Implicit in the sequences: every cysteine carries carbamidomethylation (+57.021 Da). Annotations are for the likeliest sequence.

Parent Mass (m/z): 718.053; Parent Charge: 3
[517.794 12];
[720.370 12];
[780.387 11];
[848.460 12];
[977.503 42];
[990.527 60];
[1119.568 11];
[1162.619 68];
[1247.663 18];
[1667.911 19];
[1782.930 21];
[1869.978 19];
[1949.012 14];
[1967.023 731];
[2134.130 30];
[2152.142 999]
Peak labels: 780.39 = y6+, 990.53 = y8+, 1119.57 = y9+, 1162.62 = b11+, 1247.66 = y10+, 1667.91 = y14+, 1782.93 = y15+, 1869.98 = y16+, 1949.01 = y17-H2O+, 1967.02 = y17+, 2152.14 = prec+
Candidate: GKPSDAVLHKEPLNYENIK
ID confidence: 90%
Runners-up: none found
Elemental formula: C96H154N26O30; Monoisotopic mass: 2151.1324 Da; Explained intensity: 95%; Backbone bonds with an ion: 8 of 18; Precursor neutral mass: 2151.137 Da

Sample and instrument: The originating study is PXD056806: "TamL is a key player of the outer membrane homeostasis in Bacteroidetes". In terms of species, the sample is from Flavobacterium johnsoniae. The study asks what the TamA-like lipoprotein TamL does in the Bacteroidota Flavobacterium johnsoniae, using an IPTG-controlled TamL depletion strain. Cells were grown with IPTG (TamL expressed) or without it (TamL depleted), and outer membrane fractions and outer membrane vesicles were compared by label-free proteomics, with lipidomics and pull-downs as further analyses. Conditions of this sample: medium: CYE medium. Digested with trypsin. The instrument used was timsTOF Pro.